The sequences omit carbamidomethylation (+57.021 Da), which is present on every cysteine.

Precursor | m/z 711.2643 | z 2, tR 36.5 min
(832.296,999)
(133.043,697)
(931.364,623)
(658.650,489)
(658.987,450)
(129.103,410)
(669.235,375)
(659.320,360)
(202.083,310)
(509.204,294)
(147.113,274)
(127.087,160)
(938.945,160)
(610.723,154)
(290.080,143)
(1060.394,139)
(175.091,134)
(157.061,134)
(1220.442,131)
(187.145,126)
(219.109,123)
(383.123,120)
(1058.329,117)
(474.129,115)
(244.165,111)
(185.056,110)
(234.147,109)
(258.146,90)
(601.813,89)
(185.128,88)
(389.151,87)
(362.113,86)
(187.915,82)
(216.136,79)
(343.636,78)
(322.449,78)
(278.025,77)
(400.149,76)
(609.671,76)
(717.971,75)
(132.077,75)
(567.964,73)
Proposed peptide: SNCEVYCCDSK (99%)
Chemical formula: C54H84N16O23S3
Calculated monoisotopic mass: 1420.5057 Da
Matched intensity: 60%
Cleavages seen: 8 of 10
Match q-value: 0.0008
Protein match: Uncharacterized protein (NEMVEDRAFT_v1g246192, A7SMG6)
Location: 88-98
Residues the ladder does not order: S1-N2, C8-D9
Peak assignments:
| m/z | ion |
|---|---|
| 832.296 | y6 |
| 133.043 | C(cam) immonium |
| 931.364 | y7 |
| 129.103 | y1-H2O |
| 669.235 | y5 |
| 202.083 | b2 |
| 509.204 | y4 |
| 147.113 | y1 |
| 610.723 | y9^2 |
| 290.080 | int CE |
| 1060.394 | y8 |
| 1220.442 | y9 |
| 474.129 | b4-NH3 |
| 185.056 | b2-NH3 |
| 234.147 | y2 |
| 389.151 | int CEV |
| 362.113 | b3 |
| 216.136 | y2-H2O |

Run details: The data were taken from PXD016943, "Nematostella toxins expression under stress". Origin (species): Nematostella vectensis. Sample details: material: whole polyps (3 females pooled); strain: North Carolina population; treatment: control (20 °C, normal conditions). Enzymatic digestion was performed using trypsin. Acquisition: HCD on Q Exactive.